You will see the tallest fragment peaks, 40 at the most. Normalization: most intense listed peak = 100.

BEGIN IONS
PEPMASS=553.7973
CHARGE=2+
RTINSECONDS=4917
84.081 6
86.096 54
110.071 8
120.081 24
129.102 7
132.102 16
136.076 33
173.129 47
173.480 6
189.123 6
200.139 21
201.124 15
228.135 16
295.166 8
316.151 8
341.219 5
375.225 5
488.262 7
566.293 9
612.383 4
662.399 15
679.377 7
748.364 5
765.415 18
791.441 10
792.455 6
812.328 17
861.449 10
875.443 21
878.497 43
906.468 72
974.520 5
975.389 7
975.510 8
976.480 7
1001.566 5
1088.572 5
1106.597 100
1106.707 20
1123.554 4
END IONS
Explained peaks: {"132.102": "y1+ +I", "662.399": "y5+", "791.441": "y6+ +E", "906.468": "y7+ +D", "201.124": "b2+ +SL", "316.151": "b3+ +D", "748.364": "b6+ +EFR", "861.449": "b7+ +I", "228.135": "y2-H2O+", "341.219": "y3-H2O+", "173.129": "a2+", "86.096": "L/I immonium", "120.081": "F immonium"}
Candidate peptides:
1) SLDEFRINI: 0.99
Modifications: none
Molecular formula: C49H79N13O16
Calculated monoisotopic mass: 1105.5768 Da
Backbone bonds with an ion: 6 of 8
Protein: Uncharacterized protein C19orf44 (C19orf44, Q9H6X5)
Location: 356-364
Organism: Homo sapiens
Measured neutral mass: 1105.580 Da
Residues whose order the peaks leave open: S1-L2, F5-R6

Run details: Origin (species): Homo sapiens. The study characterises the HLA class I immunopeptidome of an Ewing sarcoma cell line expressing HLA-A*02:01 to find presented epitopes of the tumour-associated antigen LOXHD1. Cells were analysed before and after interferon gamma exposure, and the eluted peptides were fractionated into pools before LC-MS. Sample details: run type: fraction series; strain: SK-N-MC expressing HLA-A*02:01; material: cells; health: Ewing sarcoma; treatment: untreated; extract: HLA class I peptides (bb7.2 immunoprecipitation); fraction: 10. Protease: none. Measurements were performed with Orbitrap Fusion as the instrument.